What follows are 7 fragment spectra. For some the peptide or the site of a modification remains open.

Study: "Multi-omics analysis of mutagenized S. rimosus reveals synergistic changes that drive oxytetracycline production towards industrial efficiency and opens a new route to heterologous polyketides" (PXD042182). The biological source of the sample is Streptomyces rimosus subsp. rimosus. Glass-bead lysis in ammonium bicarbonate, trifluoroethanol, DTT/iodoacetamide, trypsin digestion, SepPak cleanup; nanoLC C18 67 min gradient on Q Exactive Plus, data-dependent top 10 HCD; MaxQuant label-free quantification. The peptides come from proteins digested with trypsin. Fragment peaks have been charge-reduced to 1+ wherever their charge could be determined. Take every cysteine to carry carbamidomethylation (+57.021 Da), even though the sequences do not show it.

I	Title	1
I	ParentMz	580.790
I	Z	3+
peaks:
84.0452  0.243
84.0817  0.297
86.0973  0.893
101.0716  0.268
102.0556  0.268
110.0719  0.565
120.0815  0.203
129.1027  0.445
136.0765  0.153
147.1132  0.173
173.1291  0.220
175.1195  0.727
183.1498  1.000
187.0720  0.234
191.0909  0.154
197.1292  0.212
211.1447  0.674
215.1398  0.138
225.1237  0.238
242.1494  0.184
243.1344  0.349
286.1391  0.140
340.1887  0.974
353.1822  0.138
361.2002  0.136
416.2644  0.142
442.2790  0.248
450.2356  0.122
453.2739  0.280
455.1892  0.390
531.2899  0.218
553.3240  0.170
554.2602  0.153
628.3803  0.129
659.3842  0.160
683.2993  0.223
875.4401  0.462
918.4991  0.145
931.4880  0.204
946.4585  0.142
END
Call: no peptide assigned
Neutral mass: 1739.348 Da

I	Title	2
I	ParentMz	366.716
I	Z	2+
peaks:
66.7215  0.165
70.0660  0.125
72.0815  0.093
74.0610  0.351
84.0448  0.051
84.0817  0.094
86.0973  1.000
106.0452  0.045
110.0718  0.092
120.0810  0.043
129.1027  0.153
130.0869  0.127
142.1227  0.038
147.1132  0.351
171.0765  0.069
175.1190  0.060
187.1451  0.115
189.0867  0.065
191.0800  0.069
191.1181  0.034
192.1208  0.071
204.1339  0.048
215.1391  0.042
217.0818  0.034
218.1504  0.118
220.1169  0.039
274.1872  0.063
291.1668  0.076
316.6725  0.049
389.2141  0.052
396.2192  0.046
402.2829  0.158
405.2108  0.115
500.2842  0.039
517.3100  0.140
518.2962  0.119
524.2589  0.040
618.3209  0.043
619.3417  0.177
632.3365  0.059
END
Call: ITINSGK, probability 0.95
Calculated monoisotopic mass: 731.4178 Da; Source protein: Elongation factor G (fusA1, A0ABY3Z3I9); Neutral mass: 731.417 Da
Fragment ions: y1 at 147.11 | y2 at 204.13 | y3 at 291.17 | y4 at 405.21 | y5 at 518.30 | y6 at 619.34 | b2 at 215.14 | y1-H2O at 129.10 | y1-NH3 at 130.09 | y5-H2O at 500.28 | a2 at 187.15 | imm. T at 74.06 | imm. K-NH3 at 84.08 | imm. L/I at 86.10

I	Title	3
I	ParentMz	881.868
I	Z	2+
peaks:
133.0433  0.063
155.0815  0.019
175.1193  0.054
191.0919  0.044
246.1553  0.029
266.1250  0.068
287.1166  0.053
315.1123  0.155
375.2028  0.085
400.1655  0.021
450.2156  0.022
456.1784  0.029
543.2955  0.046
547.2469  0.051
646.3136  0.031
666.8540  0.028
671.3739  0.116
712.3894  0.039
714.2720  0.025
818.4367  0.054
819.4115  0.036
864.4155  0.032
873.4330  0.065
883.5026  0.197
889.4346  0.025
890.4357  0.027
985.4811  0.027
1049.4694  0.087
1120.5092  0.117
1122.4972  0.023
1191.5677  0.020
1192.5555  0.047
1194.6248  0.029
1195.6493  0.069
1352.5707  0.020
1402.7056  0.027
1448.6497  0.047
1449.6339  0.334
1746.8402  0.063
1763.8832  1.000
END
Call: none found
Neutral mass: 1761.721 Da

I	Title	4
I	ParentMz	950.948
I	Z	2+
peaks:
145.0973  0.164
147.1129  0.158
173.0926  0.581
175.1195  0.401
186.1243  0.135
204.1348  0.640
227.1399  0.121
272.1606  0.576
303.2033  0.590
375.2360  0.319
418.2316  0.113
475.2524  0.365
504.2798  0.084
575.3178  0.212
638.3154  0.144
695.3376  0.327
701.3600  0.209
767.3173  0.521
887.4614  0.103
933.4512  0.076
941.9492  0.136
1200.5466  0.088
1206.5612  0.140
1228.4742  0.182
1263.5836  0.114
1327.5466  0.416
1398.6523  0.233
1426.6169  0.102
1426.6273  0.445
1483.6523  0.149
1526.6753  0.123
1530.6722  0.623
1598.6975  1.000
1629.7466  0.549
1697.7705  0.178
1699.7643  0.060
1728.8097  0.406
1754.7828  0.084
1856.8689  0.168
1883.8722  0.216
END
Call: unknown
Neutral mass: 1899.881 Da

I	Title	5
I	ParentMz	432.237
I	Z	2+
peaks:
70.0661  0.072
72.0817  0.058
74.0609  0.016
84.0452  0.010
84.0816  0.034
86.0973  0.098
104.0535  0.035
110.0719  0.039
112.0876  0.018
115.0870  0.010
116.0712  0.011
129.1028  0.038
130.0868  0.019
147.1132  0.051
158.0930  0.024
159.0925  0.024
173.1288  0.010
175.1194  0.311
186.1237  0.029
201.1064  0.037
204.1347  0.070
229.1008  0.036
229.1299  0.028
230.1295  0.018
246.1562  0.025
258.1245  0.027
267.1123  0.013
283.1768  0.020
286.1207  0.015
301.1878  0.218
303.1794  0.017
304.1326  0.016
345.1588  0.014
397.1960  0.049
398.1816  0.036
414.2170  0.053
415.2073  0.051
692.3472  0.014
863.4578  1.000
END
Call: no reliable match
Neutral mass: 862.459 Da

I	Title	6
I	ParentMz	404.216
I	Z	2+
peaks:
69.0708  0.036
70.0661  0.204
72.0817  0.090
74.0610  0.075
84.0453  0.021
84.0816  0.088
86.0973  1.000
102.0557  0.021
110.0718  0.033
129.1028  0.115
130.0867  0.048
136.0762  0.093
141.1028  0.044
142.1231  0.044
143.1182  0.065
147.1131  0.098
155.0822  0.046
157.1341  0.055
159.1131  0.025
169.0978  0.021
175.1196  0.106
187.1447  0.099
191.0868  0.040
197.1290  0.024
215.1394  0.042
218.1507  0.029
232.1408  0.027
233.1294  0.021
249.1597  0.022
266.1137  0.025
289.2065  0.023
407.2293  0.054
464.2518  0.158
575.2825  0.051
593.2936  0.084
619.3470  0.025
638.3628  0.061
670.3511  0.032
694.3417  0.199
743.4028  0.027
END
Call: ITEGPYK, probability 0.90
Calculated monoisotopic mass: 806.4174 Da; Source protein: Alkaline phosphatase (phoA2, A0ABY3Z2N8); Neutral mass: 806.417 Da
Fragment ions: y1 at 147.11 | y3 at 407.23 | y4 at 464.25 | y5 at 593.29 | y6 at 694.34 | b2 at 215.14 | y1-H2O at 129.10 | y1-NH3 at 130.09 | y5-H2O at 575.28 | b2-H2O at 197.13 | a2 at 187.14 | int GP at 155.08 | imm. P at 70.07 | imm. T at 74.06 | imm. E-H2O at 84.05 | imm. K-NH3 at 84.08 | imm. L/I at 86.10 | imm. E at 102.06 | imm. Y at 136.08

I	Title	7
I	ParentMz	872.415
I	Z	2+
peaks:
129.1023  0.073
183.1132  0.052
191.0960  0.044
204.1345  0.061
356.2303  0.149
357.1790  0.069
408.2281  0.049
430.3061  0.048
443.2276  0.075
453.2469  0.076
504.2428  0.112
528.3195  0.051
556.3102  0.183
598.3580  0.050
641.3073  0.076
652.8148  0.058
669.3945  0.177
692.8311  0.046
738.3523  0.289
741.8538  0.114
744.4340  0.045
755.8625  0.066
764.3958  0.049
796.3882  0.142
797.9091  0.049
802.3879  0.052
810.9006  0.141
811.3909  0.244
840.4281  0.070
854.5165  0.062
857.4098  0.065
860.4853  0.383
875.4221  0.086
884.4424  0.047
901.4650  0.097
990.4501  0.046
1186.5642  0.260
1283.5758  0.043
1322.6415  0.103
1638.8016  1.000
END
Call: not identified
Neutral mass: 1742.815 Da